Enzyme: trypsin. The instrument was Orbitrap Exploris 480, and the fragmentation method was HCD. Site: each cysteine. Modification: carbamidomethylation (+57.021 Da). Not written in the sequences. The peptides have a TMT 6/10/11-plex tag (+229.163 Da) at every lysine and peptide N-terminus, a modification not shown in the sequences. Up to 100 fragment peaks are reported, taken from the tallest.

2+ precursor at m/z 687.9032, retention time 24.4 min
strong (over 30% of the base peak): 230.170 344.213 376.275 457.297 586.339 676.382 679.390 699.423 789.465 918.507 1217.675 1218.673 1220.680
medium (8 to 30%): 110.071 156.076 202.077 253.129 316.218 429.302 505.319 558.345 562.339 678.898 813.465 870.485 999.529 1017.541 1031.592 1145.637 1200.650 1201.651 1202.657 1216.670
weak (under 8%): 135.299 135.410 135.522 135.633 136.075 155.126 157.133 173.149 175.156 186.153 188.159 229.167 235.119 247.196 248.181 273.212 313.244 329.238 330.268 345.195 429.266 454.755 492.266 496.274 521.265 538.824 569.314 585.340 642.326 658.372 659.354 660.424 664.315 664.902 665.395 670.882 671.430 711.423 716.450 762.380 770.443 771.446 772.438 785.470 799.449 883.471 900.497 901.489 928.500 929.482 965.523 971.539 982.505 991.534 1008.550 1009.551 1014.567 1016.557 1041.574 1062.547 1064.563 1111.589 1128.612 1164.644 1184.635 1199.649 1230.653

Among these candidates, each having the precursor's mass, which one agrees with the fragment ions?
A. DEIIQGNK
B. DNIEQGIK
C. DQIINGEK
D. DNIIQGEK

C, peptide DQIINGEK. The counts of b and y ions that match are 3 for A, 3 for B, 11 for C and 7 for D.

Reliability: 0.99
Explained peaks: y1 at 376.275, y2 at 505.319, y3 at 562.339, y4 at 676.382, y5 at 789.465, b1 at 345.195, b3 at 586.339, b4 at 699.423, b5 at 813.465, b6 at 870.485, b7 at 999.529, y4-H2O at 658.372, y4-NH3 at 659.354, y5-NH3 at 772.438, b3-NH3 at 569.314, b7-NH3 at 982.505, a3 at 558.345, a4 at 671.430, a5 at 785.470, a7 at 971.539, prec-H2O++ at 678.898, prec-NH3++ at 679.390, tag ion at 230.170